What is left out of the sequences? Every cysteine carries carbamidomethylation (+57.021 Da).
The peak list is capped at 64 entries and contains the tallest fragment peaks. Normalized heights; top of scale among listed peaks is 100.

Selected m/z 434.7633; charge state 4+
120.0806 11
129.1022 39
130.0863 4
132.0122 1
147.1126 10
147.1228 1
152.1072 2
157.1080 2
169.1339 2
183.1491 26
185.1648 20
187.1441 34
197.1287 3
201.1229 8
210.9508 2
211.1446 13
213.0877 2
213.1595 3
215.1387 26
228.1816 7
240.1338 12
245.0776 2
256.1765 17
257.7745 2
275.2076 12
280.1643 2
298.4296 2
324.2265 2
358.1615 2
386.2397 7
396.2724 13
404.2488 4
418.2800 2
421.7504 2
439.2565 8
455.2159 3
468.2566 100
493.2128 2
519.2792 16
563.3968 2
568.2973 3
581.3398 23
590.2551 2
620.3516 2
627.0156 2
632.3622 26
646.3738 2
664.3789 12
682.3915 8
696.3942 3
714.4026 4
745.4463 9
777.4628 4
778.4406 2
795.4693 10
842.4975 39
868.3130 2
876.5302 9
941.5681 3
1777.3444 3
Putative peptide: RVPDLTLVPLLDEKK
Reliability: 99%
Next best: none found
Modified residues: none
Molecular formula: C79H138N20O23
Theoretical neutral mass: 1735.0244 Da
Mass error: -0.2 ppm
Explained intensity: 88%
Source protein: ATP-dependent zinc metalloprotease FtsH (ftsH, P71408)
Residues whose order the peaks leave open: R1-V2, P3-D4
Peak annotations:
147.1126	y1
275.2076	y2
404.2488	y3
519.2792	y4
632.3622	y5
745.4463	y6
842.4975	y7
421.7504	y7++
941.5681	y8
256.1765	b2
468.2566	b4
581.3398	b5
682.3915	b6
795.4693	b7
129.1022	y1-H2O
130.0863	y1-NH3
386.2397	y3-H2O
120.0806	b2-NH3++
664.3789	b6-H2O
777.4628	b7-H2O
778.4406	b7-NH3
876.5302	b8-H2O
439.2565	b8-NH3++
228.1816	a2
169.1339	int(VP-CO)
183.1491	int(PL-CO)
185.1648	int(LV-CO)
187.1441	int(LT-CO)
197.1287	int(VP)
211.1446	int(PL)
213.0877	int(PD)
213.1595	int(LV)
215.1387	int(LT)
245.0776	int(DE)
324.2265	int(PLL)
358.1615	int(LDE)
568.2973	int(PLLDE)
696.3942	int(PLLDEK)

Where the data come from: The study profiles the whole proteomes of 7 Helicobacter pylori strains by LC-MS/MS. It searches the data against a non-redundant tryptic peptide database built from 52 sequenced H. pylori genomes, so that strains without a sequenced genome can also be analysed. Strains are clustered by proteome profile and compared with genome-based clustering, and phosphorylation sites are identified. Experimental condition: organism: Helicobacter pylori. Cleavage enzyme: trypsin.